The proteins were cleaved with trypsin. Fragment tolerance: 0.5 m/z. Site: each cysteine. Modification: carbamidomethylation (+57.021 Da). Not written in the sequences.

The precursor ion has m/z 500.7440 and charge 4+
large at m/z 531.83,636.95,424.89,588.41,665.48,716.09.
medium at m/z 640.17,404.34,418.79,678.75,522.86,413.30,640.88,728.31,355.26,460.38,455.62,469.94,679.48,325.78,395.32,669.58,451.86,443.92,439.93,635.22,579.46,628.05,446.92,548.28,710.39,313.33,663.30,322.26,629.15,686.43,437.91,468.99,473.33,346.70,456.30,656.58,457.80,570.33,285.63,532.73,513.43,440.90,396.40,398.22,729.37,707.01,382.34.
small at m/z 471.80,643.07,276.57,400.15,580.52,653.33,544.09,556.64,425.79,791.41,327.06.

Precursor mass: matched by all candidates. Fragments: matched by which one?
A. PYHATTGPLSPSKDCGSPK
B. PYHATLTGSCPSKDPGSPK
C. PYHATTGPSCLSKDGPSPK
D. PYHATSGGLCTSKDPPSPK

The answer is A.

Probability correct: 99%
Labelled peaks:
398.22	b(3)
413.30	b(8)^2
424.89	y(12)^3
439.93	y(8)^2
469.94	b(9)^2
513.43	b(10)^2
531.83	y(10)^2
548.28	y(5)
570.33	b(5)
588.41	y(11)^2
635.22	y(18)^3
636.95	y(12)^2
653.33	b(6)-18
663.30	y(6)
665.48	y(13)^2
669.58	b(13)^2
710.39	b(7)-18
716.09	y(14)^2
728.31	b(7)
729.37	b(7) M+1
791.41	y(7)